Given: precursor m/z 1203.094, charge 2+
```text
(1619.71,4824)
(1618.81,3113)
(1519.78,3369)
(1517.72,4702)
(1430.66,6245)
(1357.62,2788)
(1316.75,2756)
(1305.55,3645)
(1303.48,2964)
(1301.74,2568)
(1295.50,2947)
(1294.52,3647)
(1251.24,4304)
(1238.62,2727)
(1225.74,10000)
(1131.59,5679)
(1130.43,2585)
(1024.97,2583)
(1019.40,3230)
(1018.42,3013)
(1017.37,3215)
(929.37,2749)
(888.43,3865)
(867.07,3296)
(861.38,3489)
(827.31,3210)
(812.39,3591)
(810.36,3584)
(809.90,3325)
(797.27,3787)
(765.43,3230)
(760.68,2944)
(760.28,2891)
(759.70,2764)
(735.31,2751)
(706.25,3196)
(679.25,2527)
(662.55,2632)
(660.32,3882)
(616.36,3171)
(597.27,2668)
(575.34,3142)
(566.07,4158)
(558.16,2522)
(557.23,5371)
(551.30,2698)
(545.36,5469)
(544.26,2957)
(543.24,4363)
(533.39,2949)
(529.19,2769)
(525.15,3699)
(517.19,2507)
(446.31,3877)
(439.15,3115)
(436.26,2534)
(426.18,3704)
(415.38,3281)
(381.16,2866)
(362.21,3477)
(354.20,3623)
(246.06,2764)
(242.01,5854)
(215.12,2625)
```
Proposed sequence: DSGTTVLITSHYLEEVDALADR (90%)
Modifications: none; Chemical formula: C103H165N27O39; Matched intensity: 23%; Bonds covered: 7 of 21; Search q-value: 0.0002; Protein's organism: Trichodesmium erythraeum
Matched peaks: b(3)-H2O 242.01 | a(6) 533.39 | b(6)-H2O 543.24 | y(5) 545.36 | y(6) 660.32 | y(13)^2 or b(14)^2 759.70 | y(14)^2 810.36 | y(8) or b(9) 888.43 | y(9) 1017.37 | y(10) 1130.43 | y(12) 1430.66 | y(13) 1517.72 | y(14) 1618.81

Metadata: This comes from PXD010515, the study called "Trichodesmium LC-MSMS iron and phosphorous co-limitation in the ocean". The sample was prepared from Trichodesmium erythraeum IMS101. Experimental condition: strain: IMS101. Protein digestion was performed with trypsin. The measurements were made on Orbitrap Fusion. Expect fragment mass errors of up to 0.5 m/z.